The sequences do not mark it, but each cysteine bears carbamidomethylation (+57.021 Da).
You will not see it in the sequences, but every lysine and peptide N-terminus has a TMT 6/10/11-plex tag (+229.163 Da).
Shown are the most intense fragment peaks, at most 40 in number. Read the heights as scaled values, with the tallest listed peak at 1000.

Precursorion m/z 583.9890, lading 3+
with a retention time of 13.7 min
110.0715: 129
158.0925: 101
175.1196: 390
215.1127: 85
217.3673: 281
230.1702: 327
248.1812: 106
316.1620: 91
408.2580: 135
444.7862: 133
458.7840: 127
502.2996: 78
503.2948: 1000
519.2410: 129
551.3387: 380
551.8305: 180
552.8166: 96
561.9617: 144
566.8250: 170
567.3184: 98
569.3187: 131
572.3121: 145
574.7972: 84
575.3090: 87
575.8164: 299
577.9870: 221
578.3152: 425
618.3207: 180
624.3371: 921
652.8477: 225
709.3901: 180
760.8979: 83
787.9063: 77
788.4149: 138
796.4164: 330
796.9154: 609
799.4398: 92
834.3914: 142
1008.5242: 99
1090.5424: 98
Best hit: KNNTSEN(deam)GLTGR (0.99)
Modifications: deamidation on N7
Formula: C66[13C]8H126N20[15N]2O26
Calculated monoisotopic mass: 1748.9423 Da
Backbone bonds with an ion: 8 of 11
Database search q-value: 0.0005
Organism: Rattus norvegicus
Explained peaks:
110.0715: 129 = unassigned
158.0925: 101 = y1-NH3
175.1196: 390 = y1
215.1127: 85 = y2-NH3
217.3673: 281 = unassigned
230.1702: 327 = whole tag
248.1812: 106 = unassigned
316.1620: 91 = y3-NH3
408.2580: 135 = b3++
444.7862: 133 = unassigned
458.7840: 127 = b4++
502.2996: 78 = b5++
503.2948: 1000 = y5
519.2410: 129 = unassigned
551.3387: 380 = unassigned
551.8305: 180 = unassigned
552.8166: 96 = unassigned
561.9617: 144 = unassigned
566.8250: 170 = b6++
567.3184: 98 = unassigned
569.3187: 131 = unassigned
572.3121: 145 = unassigned
574.7972: 84 = unassigned
575.3090: 87 = unassigned
575.8164: 299 = unassigned
577.9870: 221 = parent-H2O+++
578.3152: 425 = parent-NH3+++
618.3207: 180 = y6
624.3371: 921 = b7++
652.8477: 225 = b8++
709.3901: 180 = b9++
760.8979: 83 = unassigned
787.9063: 77 = unassigned
788.4149: 138 = b11++
796.4164: 330 = unassigned
796.9154: 609 = unassigned
799.4398: 92 = unassigned
834.3914: 142 = y8
1008.5242: 99 = unassigned
1090.5424: 98 = unassigned

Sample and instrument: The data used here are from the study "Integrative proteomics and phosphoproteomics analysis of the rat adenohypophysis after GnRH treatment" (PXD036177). Sample from Rattus norvegicus. Conditions of this sample: material: adenohypophysis; multiplexed conditions: negative control and GnRH (gonadorelin) treated. The sample was digested using trypsin. MS/MS on Q Exactive HF, fragmentation by HCD.